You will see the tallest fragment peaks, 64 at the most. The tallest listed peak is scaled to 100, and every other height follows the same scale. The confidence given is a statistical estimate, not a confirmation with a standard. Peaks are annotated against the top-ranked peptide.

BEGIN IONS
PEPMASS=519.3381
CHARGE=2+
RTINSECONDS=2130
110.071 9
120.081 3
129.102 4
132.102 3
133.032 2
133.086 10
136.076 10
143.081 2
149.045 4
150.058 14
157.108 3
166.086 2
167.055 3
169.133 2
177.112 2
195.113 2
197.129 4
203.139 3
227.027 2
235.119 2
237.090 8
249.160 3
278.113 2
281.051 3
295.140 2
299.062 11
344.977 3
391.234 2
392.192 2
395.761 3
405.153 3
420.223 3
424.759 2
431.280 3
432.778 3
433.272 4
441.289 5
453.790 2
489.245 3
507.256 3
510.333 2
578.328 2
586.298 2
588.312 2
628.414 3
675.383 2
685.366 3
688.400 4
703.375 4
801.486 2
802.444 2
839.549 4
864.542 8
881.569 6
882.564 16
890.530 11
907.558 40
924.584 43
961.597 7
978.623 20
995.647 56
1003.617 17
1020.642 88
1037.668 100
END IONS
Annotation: 132.102 y1 +L | 628.414 y5 | 881.569 y7 +PR | 441.289 y7 2+ | 453.790 b7 2+ | 864.542 y7-NH3 | 432.778 y7-NH3 2+ | 510.333 parent-H2O 2+ | 1037.668 parent
Candidate peptides:
1. RPRQLRVL (uncertain)
2. RPRRVGIAL (outside chance)
More than one peptide fits the precursor and some of the fragments.

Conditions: Sample from Homo sapiens. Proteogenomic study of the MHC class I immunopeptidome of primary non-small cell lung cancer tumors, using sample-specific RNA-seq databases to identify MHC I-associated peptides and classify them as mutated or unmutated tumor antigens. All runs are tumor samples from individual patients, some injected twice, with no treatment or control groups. The spectra come from peptides that were not subjected to protease digestion. Data acquired on orbitrap.